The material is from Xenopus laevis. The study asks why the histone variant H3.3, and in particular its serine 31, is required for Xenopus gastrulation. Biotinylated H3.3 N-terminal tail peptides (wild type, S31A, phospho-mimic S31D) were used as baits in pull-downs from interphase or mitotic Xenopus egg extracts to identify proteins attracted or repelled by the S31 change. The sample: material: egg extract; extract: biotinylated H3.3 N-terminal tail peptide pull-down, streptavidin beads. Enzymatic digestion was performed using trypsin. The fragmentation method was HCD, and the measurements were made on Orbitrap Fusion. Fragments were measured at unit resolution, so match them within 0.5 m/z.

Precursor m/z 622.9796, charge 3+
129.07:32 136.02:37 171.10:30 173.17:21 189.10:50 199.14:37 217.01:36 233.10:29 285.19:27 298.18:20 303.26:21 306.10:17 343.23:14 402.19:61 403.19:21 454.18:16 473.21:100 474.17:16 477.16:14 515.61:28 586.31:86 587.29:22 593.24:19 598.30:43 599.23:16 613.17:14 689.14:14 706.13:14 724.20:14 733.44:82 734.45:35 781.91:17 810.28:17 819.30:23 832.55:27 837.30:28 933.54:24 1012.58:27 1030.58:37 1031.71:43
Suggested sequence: SEYDGDGIPTVFIAVAGR
Probability correct: 99%
Chemical formula: C83H127N21O28
Theoretical neutral mass: 1865.9159 Da
Error: +0.6 ppm
Bond coverage: 10 of 17
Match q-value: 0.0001
Observed mass: 1865.917 Da
Order not shown by the fragments: S1-E2, Y3-G7, A16-R18
Annotation:
- 303.26: y3 +AGR
- 402.19: y4 +V
- 473.21: y5 +A
- 586.31: y6 +I
- 733.44: y7 +F
- 832.55: y8 +V
- 933.54: y9 +T
- 1030.58: y10 +P
- 515.61: y10^2
- 217.01: b2 +SE
- 724.20: b7
- 837.30: b8 +I
- 285.19: y3-H2O
- 1012.58: y10-H2O
- 199.14: b2-H2O
- 477.16: b4-H2O
- 706.13: b7-H2O
- 819.30: b8-H2O
- 189.10: a2
- 136.02: imm(Y)
- 403.19: y4+i
- 474.17: y5+i
- 587.29: y6+i
- 734.45: y7+i